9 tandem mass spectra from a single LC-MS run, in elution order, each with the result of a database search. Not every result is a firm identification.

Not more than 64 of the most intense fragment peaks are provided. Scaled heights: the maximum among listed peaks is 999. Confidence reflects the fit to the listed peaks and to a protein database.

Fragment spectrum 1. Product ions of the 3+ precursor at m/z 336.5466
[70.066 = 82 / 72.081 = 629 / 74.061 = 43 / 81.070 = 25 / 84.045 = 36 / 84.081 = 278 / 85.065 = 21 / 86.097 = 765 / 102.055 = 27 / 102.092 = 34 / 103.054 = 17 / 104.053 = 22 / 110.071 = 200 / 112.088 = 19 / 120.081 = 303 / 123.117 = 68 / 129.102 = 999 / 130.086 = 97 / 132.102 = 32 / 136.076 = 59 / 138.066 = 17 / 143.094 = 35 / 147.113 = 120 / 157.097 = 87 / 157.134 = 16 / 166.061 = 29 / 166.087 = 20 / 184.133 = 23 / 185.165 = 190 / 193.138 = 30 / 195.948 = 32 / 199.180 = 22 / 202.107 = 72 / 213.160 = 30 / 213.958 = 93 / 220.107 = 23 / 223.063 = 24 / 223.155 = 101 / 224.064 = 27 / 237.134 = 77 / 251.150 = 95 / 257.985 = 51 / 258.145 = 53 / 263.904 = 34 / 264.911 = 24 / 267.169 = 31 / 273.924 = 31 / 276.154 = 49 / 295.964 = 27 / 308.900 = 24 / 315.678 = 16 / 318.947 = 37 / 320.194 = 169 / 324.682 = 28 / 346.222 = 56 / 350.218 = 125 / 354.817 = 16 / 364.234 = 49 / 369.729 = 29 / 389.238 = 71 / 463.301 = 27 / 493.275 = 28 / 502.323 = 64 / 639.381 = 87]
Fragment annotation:
- imm. V, 72.081
- y1++, 74.061
- imm. E-H2O, 84.045
- imm. K-NH3, 84.081
- imm. L/I, 86.097
- imm. E, 102.055
- imm. H, 110.071
- a2, 129.102
- y1-NH3, 130.086
- y1, 147.113
- b2, 157.097
- VI-CO internal, 185.165
- VI internal, 213.160
- HI-CO internal, 223.155
- VH internal, 237.134
- HI internal, 251.150
- y2-H2O, 258.145
- y2, 276.154
- y5++, 320.194
- IVH internal, 350.218
- HII internal, 364.234
- y6++, 369.729
- y3, 389.238
- IVHI internal, 463.301
- HIIE internal, 493.275
- y4, 502.323
- y5, 639.381
Ranked matches:
#1 GVIVHIIEK (0.99)

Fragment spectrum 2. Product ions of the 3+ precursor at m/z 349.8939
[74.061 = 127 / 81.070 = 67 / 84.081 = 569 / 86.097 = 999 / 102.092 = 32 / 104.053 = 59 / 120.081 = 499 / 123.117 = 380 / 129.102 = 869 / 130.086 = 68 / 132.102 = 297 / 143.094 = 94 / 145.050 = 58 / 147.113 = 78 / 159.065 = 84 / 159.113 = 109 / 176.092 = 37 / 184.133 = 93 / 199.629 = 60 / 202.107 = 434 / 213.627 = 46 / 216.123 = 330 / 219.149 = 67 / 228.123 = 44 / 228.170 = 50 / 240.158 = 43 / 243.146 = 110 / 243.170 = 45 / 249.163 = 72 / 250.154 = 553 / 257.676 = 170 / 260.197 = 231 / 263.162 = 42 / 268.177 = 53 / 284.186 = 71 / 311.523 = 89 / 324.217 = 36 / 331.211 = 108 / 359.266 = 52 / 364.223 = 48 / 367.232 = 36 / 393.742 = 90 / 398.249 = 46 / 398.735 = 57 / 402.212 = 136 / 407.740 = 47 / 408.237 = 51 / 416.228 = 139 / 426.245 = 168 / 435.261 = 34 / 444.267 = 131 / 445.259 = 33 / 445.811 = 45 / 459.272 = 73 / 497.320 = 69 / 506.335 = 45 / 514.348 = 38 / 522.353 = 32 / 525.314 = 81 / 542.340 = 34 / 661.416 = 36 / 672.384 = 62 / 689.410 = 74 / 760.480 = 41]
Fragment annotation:
- imm. K-NH3, 84.081
- imm. L/I, 86.097
- imm. F, 120.081
- y1, 132.102
- b4-NH3++, 213.627
- y2-NH3, 243.170
- y2, 260.197
- b5-NH3++, 263.162
- b2-NH3, 268.177
- y3, 359.266
- b4-NH3, 426.245
- y4, 506.335
- a5, 514.348
- b5-NH3, 525.314
- b5, 542.340
- a6, 661.416
- b6-NH3, 672.384
- b6, 689.410
Ranked matches:
#1 KRASVFVKL (0.90)

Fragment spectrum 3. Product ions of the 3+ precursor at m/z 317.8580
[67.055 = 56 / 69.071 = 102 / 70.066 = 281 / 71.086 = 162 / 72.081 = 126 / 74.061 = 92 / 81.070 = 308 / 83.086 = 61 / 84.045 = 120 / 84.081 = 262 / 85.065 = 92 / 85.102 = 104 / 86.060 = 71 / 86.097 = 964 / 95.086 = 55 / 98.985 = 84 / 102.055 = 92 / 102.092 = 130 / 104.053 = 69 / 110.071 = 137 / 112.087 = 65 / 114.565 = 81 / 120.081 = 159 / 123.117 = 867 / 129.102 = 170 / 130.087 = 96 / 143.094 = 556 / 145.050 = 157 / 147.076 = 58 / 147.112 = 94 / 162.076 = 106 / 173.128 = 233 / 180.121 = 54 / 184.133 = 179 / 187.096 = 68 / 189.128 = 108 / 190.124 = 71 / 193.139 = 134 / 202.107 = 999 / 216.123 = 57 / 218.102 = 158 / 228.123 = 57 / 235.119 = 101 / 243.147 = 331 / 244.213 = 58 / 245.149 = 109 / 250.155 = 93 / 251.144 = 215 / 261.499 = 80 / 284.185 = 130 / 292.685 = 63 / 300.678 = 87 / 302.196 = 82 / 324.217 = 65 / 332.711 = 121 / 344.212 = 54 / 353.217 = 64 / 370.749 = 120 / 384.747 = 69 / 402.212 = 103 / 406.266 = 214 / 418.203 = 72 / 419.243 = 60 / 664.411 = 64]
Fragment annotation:
- imm. P, 70.066
- y1++, 74.061
- imm. K-NH3, 84.081
- imm. L/I, 86.097
- imm. H, 110.071
- y1-H2O, 129.102
- y1-NH3, 130.087
- a2, 147.076
- y1, 147.112
- y5++, 284.185
- y6++, 332.711
- y6, 664.411
Ranked matches:
#1 SSLPHLGLK (0.75)
#2 none of these (0.25)

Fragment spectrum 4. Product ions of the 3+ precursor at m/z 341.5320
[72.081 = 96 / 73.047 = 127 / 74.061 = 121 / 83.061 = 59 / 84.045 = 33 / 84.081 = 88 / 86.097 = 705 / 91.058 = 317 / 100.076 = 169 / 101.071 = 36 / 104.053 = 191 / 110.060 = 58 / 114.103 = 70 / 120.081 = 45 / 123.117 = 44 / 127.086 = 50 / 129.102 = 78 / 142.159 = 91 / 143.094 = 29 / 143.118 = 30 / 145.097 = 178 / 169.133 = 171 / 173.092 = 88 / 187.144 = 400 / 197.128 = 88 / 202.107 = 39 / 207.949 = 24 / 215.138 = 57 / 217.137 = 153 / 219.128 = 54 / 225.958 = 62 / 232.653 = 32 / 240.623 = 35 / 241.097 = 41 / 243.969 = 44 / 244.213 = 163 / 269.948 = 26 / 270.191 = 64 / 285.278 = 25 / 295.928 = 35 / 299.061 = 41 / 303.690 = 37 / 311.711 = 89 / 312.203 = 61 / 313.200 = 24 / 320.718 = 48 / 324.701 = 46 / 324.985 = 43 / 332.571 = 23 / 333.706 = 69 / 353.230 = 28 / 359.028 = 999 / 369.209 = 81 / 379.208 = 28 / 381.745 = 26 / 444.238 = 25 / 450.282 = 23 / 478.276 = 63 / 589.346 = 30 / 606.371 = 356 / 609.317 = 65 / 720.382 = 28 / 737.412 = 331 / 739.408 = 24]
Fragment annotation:
- imm. V, 72.081
- y1++, 74.061
- imm. K-NH3, 84.081
- imm. L/I, 86.097
- imm. M, 104.053
- imm. F, 120.081
- y1-H2O, 129.102
- a2, 145.097
- b2, 173.092
- y5++, 303.690
- GVR internal, 313.200
- y6++, 369.209
- MGVR internal, 444.238
- y3, 450.282
- y5-NH3, 589.346
- y5, 606.371
- y6-NH3, 720.382
- y6, 737.412
Ranked matches:
#1 ATIMGVRFK (0.99)

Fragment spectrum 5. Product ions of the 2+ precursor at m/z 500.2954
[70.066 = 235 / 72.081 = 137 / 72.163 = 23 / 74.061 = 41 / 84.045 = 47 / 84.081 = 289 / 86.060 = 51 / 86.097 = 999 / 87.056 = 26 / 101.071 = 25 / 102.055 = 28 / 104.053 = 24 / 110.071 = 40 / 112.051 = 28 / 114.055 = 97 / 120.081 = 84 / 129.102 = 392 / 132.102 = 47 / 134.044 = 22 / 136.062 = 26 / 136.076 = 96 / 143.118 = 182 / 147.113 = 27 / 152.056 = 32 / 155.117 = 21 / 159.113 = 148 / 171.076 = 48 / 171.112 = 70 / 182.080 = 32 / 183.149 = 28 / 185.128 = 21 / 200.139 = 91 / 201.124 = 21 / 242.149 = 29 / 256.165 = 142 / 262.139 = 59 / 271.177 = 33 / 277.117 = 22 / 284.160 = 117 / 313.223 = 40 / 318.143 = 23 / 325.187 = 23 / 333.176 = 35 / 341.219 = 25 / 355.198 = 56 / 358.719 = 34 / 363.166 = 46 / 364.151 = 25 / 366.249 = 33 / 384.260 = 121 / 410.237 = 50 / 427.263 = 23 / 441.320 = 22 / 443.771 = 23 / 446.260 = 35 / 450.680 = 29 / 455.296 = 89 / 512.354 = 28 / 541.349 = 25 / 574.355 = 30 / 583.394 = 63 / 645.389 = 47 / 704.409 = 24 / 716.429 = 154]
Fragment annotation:
- imm. K-NH3, 84.081
- a1, 86.060
- imm. L/I, 86.097
- b1, 114.055
- y1, 134.044
- b2, 171.076
- GIA internal, 242.149
- a3, 256.165
- y2, 262.139
- AAK internal, 271.177
- b3, 284.160
- AKL internal, 313.223
- y3, 333.176
- b4, 355.198
- y7++, 358.719
- IAAK internal, 384.260
- KLAK internal, 441.320
- y9++, 443.771
- y4, 446.260
- y5, 574.355
- y6, 645.389
- y7, 716.429
Ranked matches:
#1 [+42.0106]-AGIAAKLAKD (0.99)

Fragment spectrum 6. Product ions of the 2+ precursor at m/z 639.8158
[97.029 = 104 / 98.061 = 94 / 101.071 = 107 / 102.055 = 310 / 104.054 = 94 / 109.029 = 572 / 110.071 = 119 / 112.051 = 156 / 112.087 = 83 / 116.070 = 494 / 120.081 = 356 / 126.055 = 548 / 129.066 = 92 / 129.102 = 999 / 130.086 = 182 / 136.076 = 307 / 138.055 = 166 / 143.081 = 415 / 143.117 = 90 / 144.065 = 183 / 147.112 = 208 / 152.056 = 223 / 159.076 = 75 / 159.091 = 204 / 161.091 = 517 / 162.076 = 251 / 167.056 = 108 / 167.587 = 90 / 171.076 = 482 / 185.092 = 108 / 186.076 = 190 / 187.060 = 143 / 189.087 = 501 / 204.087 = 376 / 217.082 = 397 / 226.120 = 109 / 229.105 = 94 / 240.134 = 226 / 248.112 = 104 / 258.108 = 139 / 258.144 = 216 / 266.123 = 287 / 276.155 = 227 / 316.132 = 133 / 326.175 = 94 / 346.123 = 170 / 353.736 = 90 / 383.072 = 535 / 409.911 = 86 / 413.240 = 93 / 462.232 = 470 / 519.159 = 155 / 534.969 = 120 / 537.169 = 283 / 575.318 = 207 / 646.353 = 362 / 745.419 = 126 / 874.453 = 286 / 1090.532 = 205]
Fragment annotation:
- imm. E, 102.055
- y1-H2O, 129.102
- y1-NH3, 130.086
- y1, 147.112
- imm. W, 159.091
- a2, 161.091
- b2-H2O, 171.076
- b2, 189.087
- b3-H2O, 258.108
- y2-H2O, 258.144
- y2, 276.155
- SEE internal, 346.123
- EVAL internal, 413.240
- y3, 462.232
- y4, 575.318
- y5, 646.353
- y6, 745.419
- y7, 874.453
- y9, 1090.532
Ranked matches:
#1 STSEEVALWEK (0.99)

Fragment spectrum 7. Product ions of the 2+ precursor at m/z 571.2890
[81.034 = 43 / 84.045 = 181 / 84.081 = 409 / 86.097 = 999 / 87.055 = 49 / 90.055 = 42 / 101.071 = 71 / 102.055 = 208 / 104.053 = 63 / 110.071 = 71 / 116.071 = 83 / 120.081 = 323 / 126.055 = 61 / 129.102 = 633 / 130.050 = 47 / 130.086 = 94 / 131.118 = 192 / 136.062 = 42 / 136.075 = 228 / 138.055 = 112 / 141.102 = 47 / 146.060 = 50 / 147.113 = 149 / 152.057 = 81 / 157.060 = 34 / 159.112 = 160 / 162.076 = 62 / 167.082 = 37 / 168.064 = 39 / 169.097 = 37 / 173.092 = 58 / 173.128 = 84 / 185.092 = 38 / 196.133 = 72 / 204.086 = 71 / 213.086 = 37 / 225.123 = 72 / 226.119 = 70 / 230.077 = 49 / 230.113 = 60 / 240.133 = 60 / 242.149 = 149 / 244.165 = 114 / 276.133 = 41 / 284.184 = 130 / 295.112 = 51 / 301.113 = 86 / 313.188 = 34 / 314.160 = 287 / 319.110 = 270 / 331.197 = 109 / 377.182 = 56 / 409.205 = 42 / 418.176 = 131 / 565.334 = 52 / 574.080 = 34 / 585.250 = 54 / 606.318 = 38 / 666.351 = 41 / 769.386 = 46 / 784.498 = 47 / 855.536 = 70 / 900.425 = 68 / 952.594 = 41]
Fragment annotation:
- imm. Q-NH3, 84.045
- imm. K-NH3, 84.081
- imm. L/I, 86.097
- imm. Q, 101.071
- imm. M, 104.053
- imm. F, 120.081
- y1-H2O, 129.102
- y1-NH3, 130.086
- imm. Y, 136.075
- y1, 147.113
- b2-NH3, 225.123
- b2, 242.149
- y2, 244.165
- y3-H2O, 313.188
- y3, 331.197
- y5, 606.318
- y6, 769.386
- y7, 900.425
Ranked matches:
#1 LQMYFQSPK (0.95)

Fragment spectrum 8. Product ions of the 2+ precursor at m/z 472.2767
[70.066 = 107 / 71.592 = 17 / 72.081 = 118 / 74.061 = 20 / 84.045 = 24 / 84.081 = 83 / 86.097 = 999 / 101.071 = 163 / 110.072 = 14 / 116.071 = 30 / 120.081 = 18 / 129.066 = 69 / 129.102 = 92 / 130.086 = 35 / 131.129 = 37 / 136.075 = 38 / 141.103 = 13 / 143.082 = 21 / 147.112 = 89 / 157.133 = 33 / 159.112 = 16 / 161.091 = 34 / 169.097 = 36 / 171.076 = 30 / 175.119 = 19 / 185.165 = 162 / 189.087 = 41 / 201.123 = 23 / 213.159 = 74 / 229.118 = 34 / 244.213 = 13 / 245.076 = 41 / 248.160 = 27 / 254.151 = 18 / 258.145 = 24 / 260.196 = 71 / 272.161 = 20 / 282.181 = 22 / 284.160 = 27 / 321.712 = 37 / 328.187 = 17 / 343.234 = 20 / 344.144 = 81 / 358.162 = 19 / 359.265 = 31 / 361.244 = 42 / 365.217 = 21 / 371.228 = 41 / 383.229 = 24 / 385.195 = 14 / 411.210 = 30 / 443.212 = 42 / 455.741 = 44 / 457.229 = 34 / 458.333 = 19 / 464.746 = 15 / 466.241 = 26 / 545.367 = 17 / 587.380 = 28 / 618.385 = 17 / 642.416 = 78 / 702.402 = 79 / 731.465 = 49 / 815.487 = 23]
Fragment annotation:
- imm. V, 72.081
- imm. E-H2O, 84.045
- imm. K-NH3, 84.081
- imm. L/I, 86.097
- a2, 101.071
- b2, 129.066
- y1-H2O, 129.102
- y1-NH3, 130.086
- y1, 147.112
- VL-CO internal, 185.165
- LD-CO internal, 201.123
- VL internal, 213.159
- LD internal, 229.118
- DE internal, 245.076
- y2, 260.196
- EVV internal, 328.187
- DEV internal, 344.144
- LDE internal, 358.162
- y3, 359.265
- DEVV internal, 443.212
- LDEV internal, 457.229
- y4, 458.333
- y5, 587.380
- y6, 702.402
- y7, 815.487
Ranked matches:
#1 GALDEVVLK (0.99)

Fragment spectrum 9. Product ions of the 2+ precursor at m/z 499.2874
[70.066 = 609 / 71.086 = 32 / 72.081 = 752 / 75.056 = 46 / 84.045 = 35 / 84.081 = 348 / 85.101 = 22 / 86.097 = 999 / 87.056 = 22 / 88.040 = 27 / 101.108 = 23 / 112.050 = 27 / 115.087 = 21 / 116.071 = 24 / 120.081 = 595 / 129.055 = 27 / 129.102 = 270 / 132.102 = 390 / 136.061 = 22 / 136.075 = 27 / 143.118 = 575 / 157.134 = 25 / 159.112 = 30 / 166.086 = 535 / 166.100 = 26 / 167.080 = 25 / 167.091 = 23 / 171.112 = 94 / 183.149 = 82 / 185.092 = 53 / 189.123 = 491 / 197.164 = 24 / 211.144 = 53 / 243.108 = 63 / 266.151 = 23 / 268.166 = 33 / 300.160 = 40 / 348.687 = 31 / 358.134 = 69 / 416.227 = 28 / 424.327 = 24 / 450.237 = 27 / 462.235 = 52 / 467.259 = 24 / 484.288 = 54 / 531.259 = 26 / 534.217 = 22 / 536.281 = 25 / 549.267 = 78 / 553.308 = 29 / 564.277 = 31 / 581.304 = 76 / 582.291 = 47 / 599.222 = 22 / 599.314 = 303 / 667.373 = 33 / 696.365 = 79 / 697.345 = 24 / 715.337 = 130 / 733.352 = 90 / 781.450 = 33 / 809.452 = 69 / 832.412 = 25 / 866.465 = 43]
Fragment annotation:
- imm. P, 70.066
- imm. Q-NH3, 84.045
- imm. K-NH3, 84.081
- imm. L/I, 86.097
- imm. N, 87.056
- imm. D, 88.040
- a1, 101.108
- y1, 132.102
- y2-H2O, 171.112
- PL-CO internal, 183.149
- y2, 189.123
- PL internal, 211.144
- NQ internal, 243.108
- PLG internal, 268.166
- b5++, 300.160
- b6++, 348.687
- NQD internal, 358.134
- b4-NH3, 467.259
- b4, 484.288
- b5-H2O, 581.304
- b5-NH3, 582.291
- b5, 599.314
- b6, 696.365
- a7, 781.450
- b7, 809.452
- b8, 866.465
Ranked matches:
#1 KINQDPLGI (0.99)

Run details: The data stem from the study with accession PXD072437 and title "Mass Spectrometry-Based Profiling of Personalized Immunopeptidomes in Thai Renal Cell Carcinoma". The sample under study is from Homo sapiens. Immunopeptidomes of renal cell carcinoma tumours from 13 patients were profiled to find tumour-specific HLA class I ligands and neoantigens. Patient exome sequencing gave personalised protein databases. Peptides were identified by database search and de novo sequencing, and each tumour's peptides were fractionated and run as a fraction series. The analysis was done without digesting the sample with a protease. Instrument for these spectra: Q Exactive HF.